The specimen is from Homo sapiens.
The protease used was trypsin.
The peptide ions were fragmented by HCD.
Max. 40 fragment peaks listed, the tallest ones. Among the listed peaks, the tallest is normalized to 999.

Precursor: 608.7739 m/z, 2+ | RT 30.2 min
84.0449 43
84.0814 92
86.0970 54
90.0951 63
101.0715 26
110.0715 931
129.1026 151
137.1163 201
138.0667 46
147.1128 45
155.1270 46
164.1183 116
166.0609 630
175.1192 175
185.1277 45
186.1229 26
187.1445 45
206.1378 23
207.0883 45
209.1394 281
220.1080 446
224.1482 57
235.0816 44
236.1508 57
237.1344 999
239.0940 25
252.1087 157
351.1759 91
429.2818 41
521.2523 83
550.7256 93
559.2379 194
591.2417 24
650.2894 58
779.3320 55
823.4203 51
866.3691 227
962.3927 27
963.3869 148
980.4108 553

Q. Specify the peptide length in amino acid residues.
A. Peptide length = 10 residues.

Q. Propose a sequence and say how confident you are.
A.
- VHNSEENTMR (99%)

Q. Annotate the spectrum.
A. 237.13 = b2 | 110.07 = imm(H) | 980.41 = y8 | 209.14 = a2 | 866.37 = y7 | 559.24 = y9++ | 175.12 = y1 | 252.11 = int HN | 963.39 = y8-NH3 | 550.73 = y9-NH3++ | 351.18 = b3 | 521.25 = y4 | 650.29 = y5 | 779.33 = y6 | 84.04 = imm(E-H2O) | 962.39 = y8-H2O

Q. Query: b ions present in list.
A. b2 and b3.

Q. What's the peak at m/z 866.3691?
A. The peak at m/z 866.3691 is y7: the last 7 residues (SEENTMR), charge 1+.

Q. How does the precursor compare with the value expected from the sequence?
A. Calc. m/z 608.7724, error +2.5 ppm.